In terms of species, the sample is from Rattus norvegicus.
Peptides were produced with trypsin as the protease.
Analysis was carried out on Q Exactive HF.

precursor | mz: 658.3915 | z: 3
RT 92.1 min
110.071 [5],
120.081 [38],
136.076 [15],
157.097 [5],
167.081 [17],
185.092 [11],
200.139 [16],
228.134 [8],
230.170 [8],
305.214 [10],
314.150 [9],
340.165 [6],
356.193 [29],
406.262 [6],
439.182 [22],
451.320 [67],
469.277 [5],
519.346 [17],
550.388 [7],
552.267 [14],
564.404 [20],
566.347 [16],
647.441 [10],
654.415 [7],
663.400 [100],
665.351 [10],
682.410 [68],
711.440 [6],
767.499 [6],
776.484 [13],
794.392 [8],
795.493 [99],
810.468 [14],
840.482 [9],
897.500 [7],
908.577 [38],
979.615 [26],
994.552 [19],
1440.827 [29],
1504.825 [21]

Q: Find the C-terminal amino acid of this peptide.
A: Lysine (K)

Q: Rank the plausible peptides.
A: (tmtpro)-TLYLLAPSFPDK(tmtpro)
How sure: 0.99

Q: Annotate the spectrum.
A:
m/z 120.081: imm(F)
m/z 136.076: imm(Y)
m/z 157.097: internal-PS-CO
m/z 167.081: internal-PS-H2O
m/z 185.092: internal-PS
m/z 305.214: intact tag
m/z 406.262: b1
m/z 451.320: y1
m/z 519.346: b2
m/z 566.347: y2
m/z 654.415: a3
m/z 663.400: y3
m/z 682.410: b3
m/z 767.499: a4
m/z 795.493: b4
m/z 810.468: y4
m/z 897.500: y5
m/z 908.577: b5
m/z 979.615: b6
m/z 994.552: y6
m/z 1504.825: b11-H2O